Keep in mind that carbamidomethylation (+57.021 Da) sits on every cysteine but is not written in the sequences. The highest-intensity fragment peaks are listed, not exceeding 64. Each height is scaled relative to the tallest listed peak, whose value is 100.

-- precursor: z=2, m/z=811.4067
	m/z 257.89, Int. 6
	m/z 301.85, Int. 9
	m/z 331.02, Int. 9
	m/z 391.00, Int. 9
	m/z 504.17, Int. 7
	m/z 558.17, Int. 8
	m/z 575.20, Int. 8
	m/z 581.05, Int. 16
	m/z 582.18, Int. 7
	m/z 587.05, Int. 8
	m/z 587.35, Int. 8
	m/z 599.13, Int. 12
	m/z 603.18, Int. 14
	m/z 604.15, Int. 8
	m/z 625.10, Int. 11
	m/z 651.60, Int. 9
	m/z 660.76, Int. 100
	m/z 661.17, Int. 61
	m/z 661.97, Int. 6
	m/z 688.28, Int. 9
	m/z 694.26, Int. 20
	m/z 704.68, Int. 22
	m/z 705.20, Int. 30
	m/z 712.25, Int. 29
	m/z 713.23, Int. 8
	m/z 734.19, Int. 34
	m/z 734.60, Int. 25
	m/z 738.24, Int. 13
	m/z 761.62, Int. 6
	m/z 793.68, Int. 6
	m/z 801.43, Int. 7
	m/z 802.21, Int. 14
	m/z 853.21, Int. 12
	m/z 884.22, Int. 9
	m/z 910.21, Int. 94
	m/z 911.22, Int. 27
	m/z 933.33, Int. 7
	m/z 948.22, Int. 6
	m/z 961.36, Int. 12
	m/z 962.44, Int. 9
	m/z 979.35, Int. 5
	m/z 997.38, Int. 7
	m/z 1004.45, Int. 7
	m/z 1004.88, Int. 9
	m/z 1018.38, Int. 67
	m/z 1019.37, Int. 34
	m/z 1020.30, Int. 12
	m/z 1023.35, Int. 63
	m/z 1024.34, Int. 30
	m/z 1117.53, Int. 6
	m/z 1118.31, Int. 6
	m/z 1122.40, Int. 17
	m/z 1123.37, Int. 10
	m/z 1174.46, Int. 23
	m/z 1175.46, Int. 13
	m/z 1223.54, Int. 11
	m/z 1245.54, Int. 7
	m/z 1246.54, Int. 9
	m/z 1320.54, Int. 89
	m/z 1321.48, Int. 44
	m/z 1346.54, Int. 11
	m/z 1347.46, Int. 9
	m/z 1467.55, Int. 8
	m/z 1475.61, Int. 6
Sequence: GPFPTVLGDISFDEK (confident, 99%)
Modified residues: none
Chemical formula: C75H112N16O24
Theoretical neutral mass: 1620.8035 Da
Precursor error: -2.9 ppm
Share of listed intensity explained: 61%
Bonds covered: 12 of 14
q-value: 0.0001
Neutral mass: 1620.799 Da
Stretches of unproven order: G1-P2, S11-F12
Peak assignments: y(3) 391.00; y(5) 625.10; y(6) 738.24; y(7) 853.21; y(8) 910.21; y(9) 1023.35; y(10) 1122.40; y(11) 1223.54; y(12) 1320.54; y(12)^2 660.76; y(13) 1467.55; y(13)^2 734.19; b(6) 599.13; b(7) 712.25; b(9) 884.22; b(10) 997.38; b(13) 1346.54; b(14) 1475.61; y(2)-H2O 257.89; y(11)-H2O^2 603.18; b(6)-H2O 581.05; b(7)-H2O 694.26; b(10)-H2O 979.35; precursor-H2O^2 802.21; b(7) iso1 713.23; y(8) iso1 911.22; y(9) iso1 1024.34; y(10) iso1 1123.37; y(12) iso1 1321.48; b(13) iso1 1347.46

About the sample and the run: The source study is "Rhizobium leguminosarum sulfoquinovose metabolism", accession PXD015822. The biological material was derived from Rhizobium cf. leguminosarum. The digesting enzyme was trypsin. MS2 spectra: CID, acquired on LTQ Orbitrap Elite. MS2 resolution: low (0.5 m/z tolerance).